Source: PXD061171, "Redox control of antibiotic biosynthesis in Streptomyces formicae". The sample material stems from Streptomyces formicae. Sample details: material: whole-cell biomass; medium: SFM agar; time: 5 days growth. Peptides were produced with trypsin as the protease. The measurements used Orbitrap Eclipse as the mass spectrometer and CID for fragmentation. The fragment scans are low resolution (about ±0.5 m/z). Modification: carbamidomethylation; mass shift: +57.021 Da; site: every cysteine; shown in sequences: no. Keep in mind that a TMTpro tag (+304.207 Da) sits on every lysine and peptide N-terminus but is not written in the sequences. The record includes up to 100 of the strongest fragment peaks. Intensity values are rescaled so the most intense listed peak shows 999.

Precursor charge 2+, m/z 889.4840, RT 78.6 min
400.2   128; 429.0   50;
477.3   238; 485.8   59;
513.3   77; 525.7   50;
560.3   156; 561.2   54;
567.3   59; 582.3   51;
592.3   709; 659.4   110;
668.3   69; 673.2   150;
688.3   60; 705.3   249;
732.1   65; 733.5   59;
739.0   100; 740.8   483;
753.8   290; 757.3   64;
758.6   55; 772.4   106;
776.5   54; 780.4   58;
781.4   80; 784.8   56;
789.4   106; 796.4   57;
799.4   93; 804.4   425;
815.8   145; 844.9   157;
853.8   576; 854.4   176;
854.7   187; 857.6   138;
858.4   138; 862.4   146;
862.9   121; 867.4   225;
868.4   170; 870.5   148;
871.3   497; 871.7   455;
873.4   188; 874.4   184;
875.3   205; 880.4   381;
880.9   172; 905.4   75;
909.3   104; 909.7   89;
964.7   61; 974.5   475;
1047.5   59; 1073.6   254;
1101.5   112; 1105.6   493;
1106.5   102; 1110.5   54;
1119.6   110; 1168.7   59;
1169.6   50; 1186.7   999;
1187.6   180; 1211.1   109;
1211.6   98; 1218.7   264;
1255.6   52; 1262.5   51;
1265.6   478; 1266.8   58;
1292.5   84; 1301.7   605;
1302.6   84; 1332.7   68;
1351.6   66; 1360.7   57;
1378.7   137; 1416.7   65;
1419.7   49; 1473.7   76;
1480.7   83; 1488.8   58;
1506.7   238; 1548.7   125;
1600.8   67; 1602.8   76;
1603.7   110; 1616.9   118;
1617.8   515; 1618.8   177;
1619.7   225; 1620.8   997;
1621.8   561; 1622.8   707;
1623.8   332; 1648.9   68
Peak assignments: 1186.7 [y11], 592.3 [b3], 1301.7 [y12], 974.5 [y9], 804.4 [b5], 880.4 [precursor-H2O++], 1218.7 [b9], 1073.6 [y10], 705.3 [b4], 477.3 [b2], 1506.7 [b12], 873.4 [y8], 1187.6 [y11 iso1], 560.3 [y5], 1101.5 [b8-H2O], 1119.6 [b8], 659.4 [y6], 1603.7 [b13], 772.4 [y7], 1302.6 [y12 iso1], 905.4 [b6], 1332.7 [b10], 1416.7 [y13], 688.3 [b4-NH3], 1168.7 [y11-H2O], 1488.8 [b12-H2O], 561.2 [y5 iso1], 776.5 [a5], 1419.7 [b11]
Candidate: GDDLVTTLVNSSPR
P(correct): 99%
Formula: C69[13C]7H129N19[15N]2O27; Share of listed intensity explained: 34%; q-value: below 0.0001; Protein match: Putative cytochrome P450 hydroxylase (KY5_2597, A0A291Q7Z9); Residues: 229-242; Species: Streptomyces formicae; Neutral mass: 1776.953 Da